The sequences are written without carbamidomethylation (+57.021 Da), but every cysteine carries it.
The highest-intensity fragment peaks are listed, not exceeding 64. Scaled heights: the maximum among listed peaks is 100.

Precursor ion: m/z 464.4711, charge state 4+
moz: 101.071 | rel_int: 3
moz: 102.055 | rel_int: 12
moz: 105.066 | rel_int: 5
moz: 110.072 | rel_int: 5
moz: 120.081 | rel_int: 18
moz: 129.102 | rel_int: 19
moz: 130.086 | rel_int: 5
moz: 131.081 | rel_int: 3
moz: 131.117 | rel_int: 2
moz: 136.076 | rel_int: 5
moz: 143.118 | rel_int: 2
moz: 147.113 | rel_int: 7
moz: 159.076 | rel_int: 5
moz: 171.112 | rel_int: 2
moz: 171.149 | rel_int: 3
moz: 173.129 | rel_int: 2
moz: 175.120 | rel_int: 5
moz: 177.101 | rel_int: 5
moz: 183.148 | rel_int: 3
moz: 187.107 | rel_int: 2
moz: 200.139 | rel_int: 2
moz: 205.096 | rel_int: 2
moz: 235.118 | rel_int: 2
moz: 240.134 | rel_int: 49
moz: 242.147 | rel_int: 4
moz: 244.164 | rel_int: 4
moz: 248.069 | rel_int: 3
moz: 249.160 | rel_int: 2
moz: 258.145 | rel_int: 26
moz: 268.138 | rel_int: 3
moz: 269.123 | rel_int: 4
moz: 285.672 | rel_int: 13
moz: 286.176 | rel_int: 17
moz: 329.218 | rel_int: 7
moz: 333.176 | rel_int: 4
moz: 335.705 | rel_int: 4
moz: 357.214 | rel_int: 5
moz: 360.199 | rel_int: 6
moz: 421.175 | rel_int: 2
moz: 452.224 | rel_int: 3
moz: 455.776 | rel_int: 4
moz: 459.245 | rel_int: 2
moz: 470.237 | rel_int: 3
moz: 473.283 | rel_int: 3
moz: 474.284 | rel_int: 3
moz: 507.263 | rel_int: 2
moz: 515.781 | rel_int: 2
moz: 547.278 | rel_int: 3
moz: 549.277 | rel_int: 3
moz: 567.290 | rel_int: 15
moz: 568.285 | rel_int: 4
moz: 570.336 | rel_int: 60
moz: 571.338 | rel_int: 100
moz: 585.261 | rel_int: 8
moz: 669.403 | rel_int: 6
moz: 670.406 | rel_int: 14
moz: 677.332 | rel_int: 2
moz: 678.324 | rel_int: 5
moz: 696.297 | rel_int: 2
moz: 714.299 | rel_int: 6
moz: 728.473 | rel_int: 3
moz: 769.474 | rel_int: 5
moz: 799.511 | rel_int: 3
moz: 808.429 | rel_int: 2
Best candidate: ERPSDEEGFLQPHGEK - very likely, 90%
Backbone bonds with an ion: 7 of 15; Precursor neutral mass: 1853.855 Da; Order not fixed by the main ion series: E1-S4, E7-F9, L10-Q11, P12-H13, G14-E15
Peak assignments:
moz: 101.071 | rel_int: 3 | label: imm. Q
moz: 102.055 | rel_int: 12 | label: a1
moz: 105.066 | rel_int: 5 | label: ?
moz: 110.072 | rel_int: 5 | label: imm. H
moz: 120.081 | rel_int: 18 | label: imm. F
moz: 129.102 | rel_int: 19 | label: y1-18
moz: 130.086 | rel_int: 5 | label: y1-17
moz: 131.081 | rel_int: 3 | label: ?
moz: 131.117 | rel_int: 2 | label: ?
moz: 136.076 | rel_int: 5 | label: ?
moz: 143.118 | rel_int: 2 | label: ?
moz: 147.113 | rel_int: 7 | label: y1
moz: 159.076 | rel_int: 5 | label: ?
moz: 171.112 | rel_int: 2 | label: ?
moz: 171.149 | rel_int: 3 | label: ?
moz: 173.129 | rel_int: 2 | label: ?
moz: 175.120 | rel_int: 5 | label: ?
moz: 177.101 | rel_int: 5 | label: ?
moz: 183.148 | rel_int: 3 | label: ?
moz: 187.107 | rel_int: 2 | label: ?
moz: 200.139 | rel_int: 2 | label: ?
moz: 205.096 | rel_int: 2 | label: ?
moz: 235.118 | rel_int: 2 | label: ?
moz: 240.134 | rel_int: 49 | label: ?
moz: 242.147 | rel_int: 4 | label: ?
moz: 244.164 | rel_int: 4 | label: ?
moz: 248.069 | rel_int: 3 | label: ?
moz: 249.160 | rel_int: 2 | label: ?
moz: 258.145 | rel_int: 26 | label: y2-18
moz: 268.138 | rel_int: 3 | label: b2-18
moz: 269.123 | rel_int: 4 | label: b2-17
moz: 285.672 | rel_int: 13 | label: ?
moz: 286.176 | rel_int: 17 | label: ?
moz: 329.218 | rel_int: 7 | label: ?
moz: 333.176 | rel_int: 4 | label: y3
moz: 335.705 | rel_int: 4 | label: ?
moz: 357.214 | rel_int: 5 | label: ?
moz: 360.199 | rel_int: 6 | label: ?
moz: 421.175 | rel_int: 2 | label: ?
moz: 452.224 | rel_int: 3 | label: b4-18
moz: 455.776 | rel_int: 4 | label: ?
moz: 459.245 | rel_int: 2 | label: ?
moz: 470.237 | rel_int: 3 | label: b4
moz: 473.283 | rel_int: 3 | label: ?
moz: 474.284 | rel_int: 3 | label: ?
moz: 507.263 | rel_int: 2 | label: ?
moz: 515.781 | rel_int: 2 | label: ?
moz: 547.278 | rel_int: 3 | label: ?
moz: 549.277 | rel_int: 3 | label: y5-18
moz: 567.290 | rel_int: 15 | label: y5
moz: 568.285 | rel_int: 4 | label: ?
moz: 570.336 | rel_int: 60 | label: ?
moz: 571.338 | rel_int: 100 | label: ?
moz: 585.261 | rel_int: 8 | label: b5
moz: 669.403 | rel_int: 6 | label: ?
moz: 670.406 | rel_int: 14 | label: ?
moz: 677.332 | rel_int: 2 | label: y6-18
moz: 678.324 | rel_int: 5 | label: y6-17
moz: 696.297 | rel_int: 2 | label: b6-18
moz: 714.299 | rel_int: 6 | label: b6
moz: 728.473 | rel_int: 3 | label: ?
moz: 769.474 | rel_int: 5 | label: ?
moz: 799.511 | rel_int: 3 | label: ?
moz: 808.429 | rel_int: 2 | label: y7
Apparently also in the isolation window: ASVVPLGAGR [z=2] - b2 159.076, y1 175.120, b4 357.214, y4 360.199, y5 473.283, y6 570.336, y7 669.403

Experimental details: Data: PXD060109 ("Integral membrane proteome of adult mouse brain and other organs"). Sample origin: Mus musculus. Recorded for this sample: genotype: wild type; material: intestine; extract: integral membrane fraction (carbonate-extracted); time: adult. Enzyme used for proteolysis: trypsin.